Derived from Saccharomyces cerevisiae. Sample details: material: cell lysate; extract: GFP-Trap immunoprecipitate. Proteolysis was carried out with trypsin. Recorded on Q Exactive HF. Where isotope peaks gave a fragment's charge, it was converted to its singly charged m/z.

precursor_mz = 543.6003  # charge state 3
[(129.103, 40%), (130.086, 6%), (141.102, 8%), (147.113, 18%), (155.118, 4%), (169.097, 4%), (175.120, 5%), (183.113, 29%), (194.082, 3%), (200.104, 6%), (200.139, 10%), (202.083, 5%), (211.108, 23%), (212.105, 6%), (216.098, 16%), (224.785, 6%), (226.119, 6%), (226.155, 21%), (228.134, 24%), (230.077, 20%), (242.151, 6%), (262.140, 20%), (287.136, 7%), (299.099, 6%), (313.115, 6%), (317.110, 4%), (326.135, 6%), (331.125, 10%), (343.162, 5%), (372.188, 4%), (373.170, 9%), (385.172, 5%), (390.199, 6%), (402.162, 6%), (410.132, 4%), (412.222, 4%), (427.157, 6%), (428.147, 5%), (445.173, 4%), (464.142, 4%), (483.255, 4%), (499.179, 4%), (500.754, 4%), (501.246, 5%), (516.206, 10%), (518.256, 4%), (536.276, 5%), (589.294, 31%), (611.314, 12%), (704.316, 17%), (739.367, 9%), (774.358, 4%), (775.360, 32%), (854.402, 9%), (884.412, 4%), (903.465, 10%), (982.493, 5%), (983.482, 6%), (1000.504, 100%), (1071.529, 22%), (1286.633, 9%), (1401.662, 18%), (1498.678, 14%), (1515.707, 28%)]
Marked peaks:
* 147.113 = y(1)
* 262.140 = y(2)
* 390.199 = y(3)
* 518.256 = y(4)
* 589.294 = y(5)
* 704.316 = y(6)
* 775.360 = y(7)
* 1000.504 = y(9)
* 500.754 = y(9) 2+
* 536.276 = y(10) 2+
* 1286.633 = y(12)
* 1401.662 = y(13)
* 1515.707 = y(14)
* 228.134 = b(2)
* 343.162 = b(3)
* 129.103 = y(1)-H2O
* 130.086 = y(1)-NH3
* 372.188 = y(3)-H2O
* 373.170 = y(3)-NH3
* 982.493 = y(9)-H2O
* 983.482 = y(9)-NH3
* 1498.678 = y(14)-NH3
* 211.108 = b(2)-NH3
* 326.135 = b(3)-NH3
* 200.139 = a(2)
* 141.102 = int AP-CO
* 169.097 = int AP
* 200.104 = int QA
* 202.083 = int ND-CO
* 216.098 = int SQ
* 226.155 = int PK
* 230.077 = int ND
* 287.136 = int SQA
* 299.099 = int NDS-H2O
* 313.115 = int DSQ-H2O
* 317.110 = int NDS
* 331.125 = int DSQ
* 402.162 = int DSQA
* 412.222 = int PKAD
* 483.255 = int PKADA
* 611.314 = int PKADAQ
Putative peptide: LNDSQAPKADAQQN[+0.9840]K (secure)
Modified residues: deamidation on N14
Precursor mass error: -0.7 ppm
Species: Staphylococcus aureus
Observed mass: 1627.779 Da